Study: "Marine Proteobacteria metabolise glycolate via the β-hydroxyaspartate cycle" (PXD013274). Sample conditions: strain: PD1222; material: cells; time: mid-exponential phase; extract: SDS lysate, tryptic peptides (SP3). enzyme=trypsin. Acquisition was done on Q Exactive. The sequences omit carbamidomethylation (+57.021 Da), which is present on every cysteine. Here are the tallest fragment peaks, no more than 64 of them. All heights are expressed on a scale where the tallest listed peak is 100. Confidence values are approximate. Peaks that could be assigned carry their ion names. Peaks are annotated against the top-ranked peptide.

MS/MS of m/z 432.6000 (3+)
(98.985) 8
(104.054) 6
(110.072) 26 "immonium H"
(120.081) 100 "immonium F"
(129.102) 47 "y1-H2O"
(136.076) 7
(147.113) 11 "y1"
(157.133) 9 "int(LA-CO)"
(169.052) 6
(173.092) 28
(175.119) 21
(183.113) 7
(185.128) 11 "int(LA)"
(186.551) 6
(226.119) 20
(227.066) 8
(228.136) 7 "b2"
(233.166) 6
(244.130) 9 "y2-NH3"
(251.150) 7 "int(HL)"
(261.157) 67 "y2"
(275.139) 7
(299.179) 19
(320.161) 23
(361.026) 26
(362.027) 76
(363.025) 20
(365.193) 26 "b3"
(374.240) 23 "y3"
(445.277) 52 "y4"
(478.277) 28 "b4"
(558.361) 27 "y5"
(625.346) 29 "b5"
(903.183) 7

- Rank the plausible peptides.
  1. VQHLFILALNK (99%)

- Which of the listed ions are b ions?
  b2, b3, b4 and b5.

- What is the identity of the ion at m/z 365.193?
  You are looking at b3 at m/z 365.193, which corresponds to the first 3 residues (VQH), charge 1+.

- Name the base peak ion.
  The ion immonium F gives the peak at m/z 120.081; it corresponds to the immonium ion of phenylalanine.